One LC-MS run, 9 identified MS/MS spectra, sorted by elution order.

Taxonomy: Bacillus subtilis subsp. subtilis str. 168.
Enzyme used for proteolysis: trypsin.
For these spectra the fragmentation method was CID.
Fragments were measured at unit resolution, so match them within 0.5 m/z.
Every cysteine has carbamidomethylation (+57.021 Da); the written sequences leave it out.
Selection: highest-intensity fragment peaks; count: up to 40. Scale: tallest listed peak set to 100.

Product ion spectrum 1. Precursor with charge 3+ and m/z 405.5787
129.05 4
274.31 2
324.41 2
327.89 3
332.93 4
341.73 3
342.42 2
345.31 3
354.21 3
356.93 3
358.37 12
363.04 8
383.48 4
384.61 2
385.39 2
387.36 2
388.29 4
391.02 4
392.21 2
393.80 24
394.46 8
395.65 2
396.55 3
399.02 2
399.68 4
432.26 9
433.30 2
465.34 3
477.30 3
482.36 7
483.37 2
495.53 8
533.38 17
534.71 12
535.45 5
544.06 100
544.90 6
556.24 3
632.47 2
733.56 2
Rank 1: KPGAKTVTSAVR
Confidence in the match: 99%
Other contenders: nothing close
Theoretical neutral mass: 1213.7143 Da | Mass error: +0.0 ppm | Bonds covered: 8 of 11 | From protein: GTP cyclohydrolase 1 (folE, P19465)
Peak labels: 345.31 is y3+, 354.21 is b4+, 358.37 is y7-H2O++, 363.04 is y11+++, 432.26 is y4+, 433.30 is y4+ isotope, 465.34 is b5-NH3+, 482.36 is b5+, 483.37 is b5+ isotope, 495.53 is y10++, 533.38 is y5+, 534.71 is y11-H2O++, 544.06 is y11++, 632.47 is y6+, 733.56 is y7+

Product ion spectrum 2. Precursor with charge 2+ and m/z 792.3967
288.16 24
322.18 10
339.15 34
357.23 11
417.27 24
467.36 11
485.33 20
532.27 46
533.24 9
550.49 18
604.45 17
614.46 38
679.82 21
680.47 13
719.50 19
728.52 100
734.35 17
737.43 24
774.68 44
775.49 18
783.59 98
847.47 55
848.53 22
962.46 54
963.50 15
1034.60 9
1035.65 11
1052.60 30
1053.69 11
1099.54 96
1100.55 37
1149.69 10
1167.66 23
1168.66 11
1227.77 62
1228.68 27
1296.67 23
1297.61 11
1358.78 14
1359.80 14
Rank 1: KPMKHDLSDDELR
Confidence in the match: 99%
Other contenders: nothing close
Theoretical neutral mass: 1582.7773 Da | Mass error: +1.0 ppm | Bonds covered: 10 of 12 | From protein: HTH-type transcriptional regulator GlnR (glnR, P37582)
Peak labels: 288.16 is y2+, 339.15 is b3-H2O+, 357.23 is b3+, 417.27 is y3+, 467.36 is b4-H2O+, 485.33 is b4+, 532.27 is y4+, 533.24 is y4+ isotope, 550.49 is y9++, 604.45 is b5-H2O+, 614.46 is y10++, 679.82 is y11++, 719.50 is b6-H2O+ or y12-H2O++, 728.52 is y12++, 734.35 is y6+, 737.43 is b6+, 783.59 is precursor-H2O++, 847.47 is y7+, 848.53 is y7+ isotope, 962.46 is y8+, 963.50 is y8+ isotope, 1034.60 is b9-H2O+, 1052.60 is b9+, 1053.69 is b9+ isotope, 1099.54 is y9+, 1100.55 is y9+ isotope, 1167.66 is b10+, 1168.66 is b10+ isotope, 1227.77 is y10+, 1228.68 is y10+ isotope, 1296.67 is b11+, 1297.61 is b11+ isotope, 1358.78 is y11+, 1359.80 is y11+ isotope

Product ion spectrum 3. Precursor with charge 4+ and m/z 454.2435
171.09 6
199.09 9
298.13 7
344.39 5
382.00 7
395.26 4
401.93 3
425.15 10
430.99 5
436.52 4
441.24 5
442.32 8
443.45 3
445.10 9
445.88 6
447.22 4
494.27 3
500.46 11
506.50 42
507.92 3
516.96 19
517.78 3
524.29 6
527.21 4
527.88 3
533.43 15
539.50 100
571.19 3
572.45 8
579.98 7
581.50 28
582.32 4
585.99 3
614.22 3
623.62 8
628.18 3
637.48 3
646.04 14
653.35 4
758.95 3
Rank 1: VVVPEEEETDIKNGKK
Confidence in the match: 99%
Other contenders: nothing close
Theoretical neutral mass: 1812.9469 Da | Mass error: -1.1 ppm | Bonds covered: 6 of 15 | From protein: Transcription termination/antitermination protein NusG (nusG, Q06795)
Peak labels: 171.09 is a2+, 199.09 is b2+, 298.13 is b3+, 395.26 is b4+, 425.15 is y11-H2O+++ or y11-NH3+++, 506.50 is y13+++ or b9++, 516.96 is y9++, 524.29 is b5+, 539.50 is y14+++, 572.45 is y10-H2O++ or y15+++, 581.50 is y10++, 646.04 is y11++, 653.35 is b6+, 758.95 is y13++

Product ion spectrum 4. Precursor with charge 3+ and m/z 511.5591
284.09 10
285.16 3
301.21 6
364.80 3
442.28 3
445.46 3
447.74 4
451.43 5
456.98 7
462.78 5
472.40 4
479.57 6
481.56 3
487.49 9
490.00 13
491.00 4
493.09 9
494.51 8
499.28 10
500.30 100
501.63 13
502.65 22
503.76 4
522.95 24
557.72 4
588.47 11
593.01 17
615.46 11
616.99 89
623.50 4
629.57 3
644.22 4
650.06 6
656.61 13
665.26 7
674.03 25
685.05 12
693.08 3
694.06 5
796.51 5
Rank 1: WNGMAKTECGLHE
Confidence in the match: 99%
Other contenders: nothing close
Theoretical neutral mass: 1531.6548 Da | Mass error: +0.4 ppm | Bonds covered: 6 of 12 | From protein: Adenosine 5'-phosphosulfate reductase 1 (cysH, P94498)
Peak labels: 284.09 is b2-NH3+, 301.21 is b2+, 487.49 is y8++, 522.95 is y9++, 588.47 is y10++, 615.46 is y5+, 616.99 is y11++, 674.03 is y12++

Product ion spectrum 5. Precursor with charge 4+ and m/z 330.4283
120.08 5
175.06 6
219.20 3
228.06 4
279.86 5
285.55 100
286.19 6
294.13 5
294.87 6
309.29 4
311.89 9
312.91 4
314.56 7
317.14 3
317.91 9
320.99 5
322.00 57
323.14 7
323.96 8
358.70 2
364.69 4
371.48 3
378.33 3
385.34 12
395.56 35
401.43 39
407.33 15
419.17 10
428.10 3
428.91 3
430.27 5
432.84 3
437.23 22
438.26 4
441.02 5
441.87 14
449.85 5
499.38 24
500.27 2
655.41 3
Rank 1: VQKEHFLDFR
Confidence in the match: 99%
Other contenders: nothing close
Theoretical neutral mass: 1317.6830 Da | Mass error: +0.9 ppm | Bonds covered: 7 of 9 | From protein: Uncharacterized protein YkzS (ykzS, C0H405)
Peak labels: 120.08 is imm(F), 175.06 is y1+, 228.06 is b2+, 311.89 is b5++, 322.00 is y2+, 385.34 is b6++, 407.33 is y9+++, 419.17 is y3-H2O+, 437.23 is y3+, 438.26 is y3+ isotope, 441.87 is b7++, 499.38 is b8++

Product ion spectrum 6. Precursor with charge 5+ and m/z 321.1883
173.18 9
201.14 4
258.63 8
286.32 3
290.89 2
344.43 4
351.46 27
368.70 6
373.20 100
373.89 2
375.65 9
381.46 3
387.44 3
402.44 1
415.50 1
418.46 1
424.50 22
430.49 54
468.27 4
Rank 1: ISIEEVKHVAHLAR
Confidence in the match: 99%
Other contenders: nothing close
Theoretical neutral mass: 1600.9049 Da | Mass error: +0.1 ppm | Bonds covered: 4 of 13 | From protein: Glutamyl-tRNA(Gln) amidotransferase subunit C (gatC, O06492)
Peak labels: 173.18 is a2+, 201.14 is b2+, 286.32 is a3+, 344.43 is y9+++, 387.44 is y10+++, 424.50 is y11-H2O+++, 430.49 is y11+++

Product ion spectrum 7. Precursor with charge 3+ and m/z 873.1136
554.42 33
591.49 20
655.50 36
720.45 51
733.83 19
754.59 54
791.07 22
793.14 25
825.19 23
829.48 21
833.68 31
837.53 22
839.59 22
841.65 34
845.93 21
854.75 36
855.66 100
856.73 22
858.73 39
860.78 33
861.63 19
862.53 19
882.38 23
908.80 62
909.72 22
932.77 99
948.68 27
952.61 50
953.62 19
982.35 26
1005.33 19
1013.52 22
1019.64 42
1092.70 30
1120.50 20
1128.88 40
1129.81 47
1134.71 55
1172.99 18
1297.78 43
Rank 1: TVKVNIVTPDGPVYDADIEMVSVR
Confidence in the match: 99%
Other contenders: nothing close
Theoretical neutral mass: 2616.3469 Da | Mass error: -10.7 ppm | Bonds covered: 12 of 23 | From protein: ATP synthase epsilon chain (atpC, P37812)
Peak labels: 591.49 is y5+, 655.50 is b6+, 720.45 is y6+, 754.59 is b7+, 791.07 is b15-H2O++, 833.68 is y15++ or y7+, 839.59 is y23+++, 855.66 is b8+, 856.73 is b8+ isotope, 882.38 is y16++, 932.77 is y17++, 948.68 is y8+, 952.61 is b9+, 953.62 is b9+ isotope, 982.35 is y18++, 1005.33 is b19-H2O++, 1019.64 is y9+, 1134.71 is y10+, 1172.99 is b22++, 1297.78 is y11+

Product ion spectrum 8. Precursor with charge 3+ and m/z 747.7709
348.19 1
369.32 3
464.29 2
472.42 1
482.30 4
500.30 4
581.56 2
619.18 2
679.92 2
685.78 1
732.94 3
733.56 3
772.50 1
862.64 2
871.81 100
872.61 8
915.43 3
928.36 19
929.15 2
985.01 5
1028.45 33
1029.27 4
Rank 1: SVSLLPTTYIAIVPKSSIVPR
Confidence in the match: 90%
Other contenders: nothing close
Theoretical neutral mass: 2240.3144 Da | Mass error: -10.5 ppm | Bonds covered: 3 of 20 | From protein: Lactate utilization protein C (lutC, O32259)
Peak labels: 369.32 is b4-H2O+, 482.30 is b5-H2O+, 500.30 is b5+, 581.56 is y16+++, 619.18 is y17+++, 871.81 is y16++, 928.36 is y17++, 1028.45 is y19++

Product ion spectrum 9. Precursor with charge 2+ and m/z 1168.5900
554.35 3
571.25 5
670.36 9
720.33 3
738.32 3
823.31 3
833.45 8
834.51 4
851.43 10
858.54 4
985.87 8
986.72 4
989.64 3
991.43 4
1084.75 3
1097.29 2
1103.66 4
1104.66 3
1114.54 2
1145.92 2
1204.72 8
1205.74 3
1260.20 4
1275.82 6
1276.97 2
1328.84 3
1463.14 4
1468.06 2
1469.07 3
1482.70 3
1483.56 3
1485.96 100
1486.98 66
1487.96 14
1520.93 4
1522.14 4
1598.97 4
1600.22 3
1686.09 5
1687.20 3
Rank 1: LCDVYSIPLATNMGTAEILVR
Confidence in the match: 90%
Other contenders: nothing close
Theoretical neutral mass: 2335.1916 Da | Mass error: -11.2 ppm | Bonds covered: 8 of 20 | From protein: Methylglyoxal synthase (mgsA, P42980)
Peak labels: 720.33 is b6-H2O+, 738.32 is b6+, 833.45 is b7-H2O+, 834.51 is b7-H2O+ isotope, 851.43 is b7+, 858.54 is y8+, 989.64 is y9+, 1103.66 is y10+, 1114.54 is b10-H2O+, 1204.72 is y11+, 1275.82 is y12+, 1276.97 is y12+ isotope, 1485.96 is y14+, 1486.98 is y14+ isotope, 1598.97 is y15+, 1686.09 is y16+, 1687.20 is y16+ isotope